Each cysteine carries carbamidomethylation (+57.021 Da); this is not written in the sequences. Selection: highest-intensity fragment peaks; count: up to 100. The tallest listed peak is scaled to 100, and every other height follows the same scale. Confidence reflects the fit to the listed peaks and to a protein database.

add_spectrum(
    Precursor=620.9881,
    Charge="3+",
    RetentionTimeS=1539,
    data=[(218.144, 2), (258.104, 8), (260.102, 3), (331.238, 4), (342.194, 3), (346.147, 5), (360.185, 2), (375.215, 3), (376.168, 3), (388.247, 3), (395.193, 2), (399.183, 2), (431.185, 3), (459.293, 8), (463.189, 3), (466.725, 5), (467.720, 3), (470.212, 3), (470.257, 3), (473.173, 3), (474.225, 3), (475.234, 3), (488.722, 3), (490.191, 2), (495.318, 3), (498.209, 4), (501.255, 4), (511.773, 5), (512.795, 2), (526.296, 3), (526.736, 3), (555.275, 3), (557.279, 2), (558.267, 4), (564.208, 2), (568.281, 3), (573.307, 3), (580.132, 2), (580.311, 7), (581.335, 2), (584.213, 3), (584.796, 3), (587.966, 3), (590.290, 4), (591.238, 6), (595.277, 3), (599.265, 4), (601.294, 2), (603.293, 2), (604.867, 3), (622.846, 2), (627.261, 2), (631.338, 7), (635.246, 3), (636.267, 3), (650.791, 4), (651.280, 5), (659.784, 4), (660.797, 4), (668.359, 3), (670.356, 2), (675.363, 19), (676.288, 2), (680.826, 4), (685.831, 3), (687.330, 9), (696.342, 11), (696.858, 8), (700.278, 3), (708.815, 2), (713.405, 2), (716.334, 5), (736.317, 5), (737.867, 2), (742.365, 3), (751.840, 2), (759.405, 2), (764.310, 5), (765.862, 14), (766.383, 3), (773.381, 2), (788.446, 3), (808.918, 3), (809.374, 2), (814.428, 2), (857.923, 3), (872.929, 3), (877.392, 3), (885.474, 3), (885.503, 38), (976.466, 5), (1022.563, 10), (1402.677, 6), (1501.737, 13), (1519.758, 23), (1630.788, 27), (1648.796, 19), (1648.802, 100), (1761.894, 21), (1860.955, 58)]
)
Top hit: VIEQMTHHPLTDAGIAK [99%]
Modified residues: none; Neutral mass: 1859.942 Da
Peak annotations:
| m/z | ion |
|---|---|
| 1648.802 | y15 |
| 1860.955 | precursor |
| 885.503 | y9 |
| 1630.788 | y15-H2O |
| 1519.758 | y14 |
| 1761.894 | y16 |
| 675.363 | y7 |
| 765.862 | b14++ |
| 1501.737 | y14-H2O |
| 696.342 | y13++ |
| 1022.563 | y10 |
| 459.293 | y5 |
| 580.311 | y11++ |
| 1402.677 | b12 |
| 976.466 | b8 |
| 511.773 | y10++ |
| 331.238 | y3 |
| 498.209 | int(QMTH) |
| 857.923 | b16++ |
| 376.168 | int(THH) |
| 573.307 | a5 |
| 584.796 | b10-H2O++ |
| 788.446 | y8 |
| 388.247 | y4 |
| 872.929 | y16-NH3++ |
| 587.966 | y16+++ |
| 555.275 | int(PLTDAG) |
| 260.102 | int(QM) |
| 470.257 | b4 |
| 342.194 | b3 |
| 490.191 | int(EQMT) |
| 601.294 | b5 |

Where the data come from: Protease for the digest: trypsin.